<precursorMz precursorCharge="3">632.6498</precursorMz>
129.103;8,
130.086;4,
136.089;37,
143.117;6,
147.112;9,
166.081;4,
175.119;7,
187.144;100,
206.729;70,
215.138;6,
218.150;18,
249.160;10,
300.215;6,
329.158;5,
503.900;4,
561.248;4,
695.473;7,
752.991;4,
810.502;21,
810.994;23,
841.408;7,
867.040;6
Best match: not identified

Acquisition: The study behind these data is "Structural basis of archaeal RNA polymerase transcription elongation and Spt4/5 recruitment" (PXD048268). Species sampled: Pyrococcus furiosus. Experimental condition: strain: HisOnly; material: His-tag affinity eluate from cell lysate; genotype: plasmid expressing 6xHis-tag only; treatment: pulldown bait: His-tag only (control); time: 12 hours growth; medium: half-strength SME with yeast extract, peptone, pyruvate; setting: 95 °C, anaerobic. The protease here was trypsin. The mass spectrometer used for acquisition was Q Exactive HF.